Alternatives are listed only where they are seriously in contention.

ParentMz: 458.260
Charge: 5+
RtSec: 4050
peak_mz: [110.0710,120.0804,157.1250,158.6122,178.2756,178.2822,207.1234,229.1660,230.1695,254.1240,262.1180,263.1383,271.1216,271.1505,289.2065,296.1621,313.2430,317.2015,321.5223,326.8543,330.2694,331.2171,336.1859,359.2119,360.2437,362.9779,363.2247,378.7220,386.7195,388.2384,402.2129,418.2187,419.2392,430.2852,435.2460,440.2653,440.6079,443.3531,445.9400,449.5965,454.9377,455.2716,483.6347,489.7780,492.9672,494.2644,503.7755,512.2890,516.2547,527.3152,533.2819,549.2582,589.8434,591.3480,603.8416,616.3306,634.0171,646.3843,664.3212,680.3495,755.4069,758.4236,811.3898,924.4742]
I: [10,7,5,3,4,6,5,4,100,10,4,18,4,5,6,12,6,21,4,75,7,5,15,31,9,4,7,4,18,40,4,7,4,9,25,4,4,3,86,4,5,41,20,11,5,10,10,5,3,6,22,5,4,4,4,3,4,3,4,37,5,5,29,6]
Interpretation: (tmt)-SAPMRPHK(tmt)IMFNRPF
Posterior probability: 99%
Close rivals: none
Modified residues: a TMT 6/10/11-plex tag on the N-terminus and a TMT 6/10/11-plex tag on K8
Chemical formula: C99[13C]8H169N27[15N]2O22S2
Theoretical neutral mass: 2286.2647 Da
Intensity explained: 55%
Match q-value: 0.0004
Neutral mass: 2286.264 Da
Residues the ladder does not order: P3-M4, P14-F15
Assigned peaks: 110.0710 imm. H, 120.0804 imm. F, 230.1695 tag ion, 262.1180 int. FN, 263.1383 y(2)+, 271.1505 int. NR, 289.2065 a(1)+, 317.2015 b(1)+, 336.1859 b(7)+++, 360.2437 a(2)+, 386.7195 b(5)++, 388.2384 b(2)+, 402.2129 y(3)-NH3+, 418.2187 int. FNR, 419.2392 y(3)+, 435.2460 b(6)++, 455.2716 b(8)+++, 492.9672 b(9)+++, 503.7755 b(7)++, 516.2547 y(4)-NH3+, 533.2819 y(4)+, 549.2582 int. MFNR, 616.3306 b(4)+, 634.0171 y(13)+++, 680.3495 y(5)+, 755.4069 b(5)-NH3+, 758.4236 y(10)++, 811.3898 y(6)+, 924.4742 y(7)+

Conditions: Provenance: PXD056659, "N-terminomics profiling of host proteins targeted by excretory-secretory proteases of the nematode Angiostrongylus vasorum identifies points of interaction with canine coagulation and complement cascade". Species in the dataset: Canis lupus familiaris and Angiostrongylus vasorum. ProteoMiner enrichment, reduction/alkylation, TMT10plex N-terminal labelling, pooling, trypsin digestion, HPG-ALD polymer negative selection (TAILS), C18 cleanup; nanoLC C18 Orbitrap Fusion Lumos DDA, HCD, positive mode. Experimental condition: material: serum; health: healthy; tmt channels: Angiostrongylus vasorum ESP-treated and PBS control, 5 dogs each; extract: post-polymer N-terminal peptides (TAILS). The digesting enzyme was trypsin. The spectra come from Orbitrap Fusion Lumos, and fragmentation was by HCD.